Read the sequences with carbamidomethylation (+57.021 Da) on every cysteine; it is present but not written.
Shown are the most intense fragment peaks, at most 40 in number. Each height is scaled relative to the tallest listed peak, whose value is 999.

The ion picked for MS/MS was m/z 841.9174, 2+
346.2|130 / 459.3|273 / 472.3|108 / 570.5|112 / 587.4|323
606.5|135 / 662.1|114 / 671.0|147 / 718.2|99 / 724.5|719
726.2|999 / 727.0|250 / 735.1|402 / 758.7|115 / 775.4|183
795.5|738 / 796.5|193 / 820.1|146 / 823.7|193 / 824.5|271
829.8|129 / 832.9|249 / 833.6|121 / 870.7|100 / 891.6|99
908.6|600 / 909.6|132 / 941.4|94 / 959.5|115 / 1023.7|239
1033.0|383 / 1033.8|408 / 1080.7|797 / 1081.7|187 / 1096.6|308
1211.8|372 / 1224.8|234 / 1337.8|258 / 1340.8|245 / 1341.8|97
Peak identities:
346.2 → y3 +GNR
459.3 → y4 +L
587.4 → y5 +Q
724.5 → y6 +H
795.5 → y7 +A
908.6 → y8 +I
1023.7 → y9 +D
1080.7 → y10 +G
1211.8 → y11 +M
606.5 → y11²⁺
1340.8 → y12 +E
671.0 → y12²⁺
735.1 → y13²⁺ +Q
472.3 → b4
775.4 → b7 +MGD
959.5 → b9 +IA
1096.6 → b10 +H
1224.8 → b11 +Q
1337.8 → b12 +L
570.5 → y5-NH3
891.6 → y8-NH3
662.1 → y12-H2O²⁺
832.9 → precursor-H2O²⁺
796.5 → y7 M+1
909.6 → y8 M+1
1081.7 → y10 M+1
1341.8 → y12 M+1
Matches:
1) TLQEMGDIAHQLGNR (0.99)
Theoretical neutral mass: 1681.8206 Da; Cleavages seen: 11 of 14; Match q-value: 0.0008

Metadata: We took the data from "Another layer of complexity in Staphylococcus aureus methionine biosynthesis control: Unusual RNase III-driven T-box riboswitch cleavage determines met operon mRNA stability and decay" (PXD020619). Material from Staphylococcus aureus subsp. aureus str. Newman was analysed. The sample: strain: Newman; material: cells; medium: chemically defined medium without methionine; treatment: methionine addition after methionine deprivation; dose: 10 mM methionine. Digest: trypsin. Fragments were measured at unit resolution, so match them within 0.5 m/z.